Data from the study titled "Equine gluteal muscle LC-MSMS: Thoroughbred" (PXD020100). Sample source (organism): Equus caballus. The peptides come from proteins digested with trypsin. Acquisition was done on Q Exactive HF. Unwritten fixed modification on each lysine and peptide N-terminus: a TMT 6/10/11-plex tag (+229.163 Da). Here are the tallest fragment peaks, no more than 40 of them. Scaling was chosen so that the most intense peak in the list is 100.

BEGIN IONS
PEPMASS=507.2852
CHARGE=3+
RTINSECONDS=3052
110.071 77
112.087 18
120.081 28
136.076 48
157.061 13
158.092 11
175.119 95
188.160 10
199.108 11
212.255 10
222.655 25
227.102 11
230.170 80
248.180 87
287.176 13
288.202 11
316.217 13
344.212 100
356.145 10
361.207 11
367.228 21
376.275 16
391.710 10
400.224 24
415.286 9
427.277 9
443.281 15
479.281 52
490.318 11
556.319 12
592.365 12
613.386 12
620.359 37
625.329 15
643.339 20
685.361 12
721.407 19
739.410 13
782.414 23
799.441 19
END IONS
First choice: NYITPEELRR (secure, 99%)
Elemental formula: C64[13C]4H111N18[15N]O20; Error: -1.3 ppm; Matched intensity: 65%; Backbone bonds with an ion: 6 of 9; Protein: Actinin alpha 3 (ACTN3, E7D103); Species: Equus caballus; Observed mass: 1518.834 Da
Peak labels:
y1 175.119
y3²⁺ 222.655
y4²⁺ 287.176
y6 799.441
y6²⁺ 400.224
b1 344.212
b3 620.359
b4 721.407
y1-NH3 158.092
y3-NH3 427.277
y4-NH3 556.319
y5-NH3 685.361
y6-NH3 782.414
y6-NH3²⁺ 391.710
a1 316.217
a2 479.281
a3 592.365
TP internal 199.108
PE internal 227.102
PEE internal 356.145
PEELR internal 625.329
Imm-R-NH3 112.087
Imm-Y 136.076
cleaved tag 230.170